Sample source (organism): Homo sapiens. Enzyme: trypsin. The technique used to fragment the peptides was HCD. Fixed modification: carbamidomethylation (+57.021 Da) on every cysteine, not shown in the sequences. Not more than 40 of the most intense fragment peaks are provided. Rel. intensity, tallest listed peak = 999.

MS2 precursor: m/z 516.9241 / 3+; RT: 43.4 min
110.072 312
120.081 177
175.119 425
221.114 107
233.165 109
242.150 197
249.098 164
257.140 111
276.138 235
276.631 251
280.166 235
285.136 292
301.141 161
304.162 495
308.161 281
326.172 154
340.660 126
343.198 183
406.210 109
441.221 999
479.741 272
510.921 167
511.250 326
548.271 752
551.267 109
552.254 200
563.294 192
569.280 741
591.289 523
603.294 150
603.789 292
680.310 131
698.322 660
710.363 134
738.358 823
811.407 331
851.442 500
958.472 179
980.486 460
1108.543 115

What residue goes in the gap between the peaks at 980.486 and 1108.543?
The residue matching the gap of 128.057 is glutamine (Q), residue mass 128.059.

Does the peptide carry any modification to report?
Modified: yes (cyclisation to pyroglutamate on the N-terminus).

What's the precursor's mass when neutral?
A neutral mass of 1547.750 Da follows from (m/z − 1.00728) × 3.

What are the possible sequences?
[Gln->pyro-Glu]-QTLQHFLEQHER
Reliability: almost certain

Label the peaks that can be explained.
{"175.12": "y1", "304.16": "y2", "441.22": "y3", "221.11": "y3 2+", "569.28": "y4", "698.32": "y5", "811.41": "y6", "406.21": "y6 2+", "958.47": "y7", "479.74": "y7 2+", "548.27": "y8 2+", "326.17": "b3", "591.29": "b5", "738.36": "b6", "851.44": "b7", "980.49": "b8", "1108.54": "b9", "551.27": "y4-H2O", "552.25": "y4-NH3", "276.14": "y4-H2O 2+", "276.63": "y4-NH3 2+", "680.31": "y5-H2O", "340.66": "y5-H2O 2+", "603.29": "y9-H2O 2+", "603.79": "y9-NH3 2+", "710.36": "y11-H2O 2+", "308.16": "b3-H2O", "563.29": "a5", "510.92": "precursor-H2O 3+", "511.25": "precursor-NH3 3+", "242.15": "internal LQ", "257.14": "internal HF-CO", "285.14": "internal HF", "343.20": "internal TLQ", "110.07": "immonium H", "120.08": "immonium F"}

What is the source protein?
Pre-mRNA-processing factor 40 homolog B (PRPF40B, Q6NWY9), residues 348 to 359.

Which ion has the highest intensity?
The peak at m/z 441.221 is assigned to y3, which represents the last 3 residues (HER), charge 1+.

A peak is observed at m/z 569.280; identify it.
The ion at m/z 569.280 is y4, corresponding to the last 4 residues (QHER), charge 1+.

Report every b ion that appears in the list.
b3, b5, b6, b7, b8 and b9.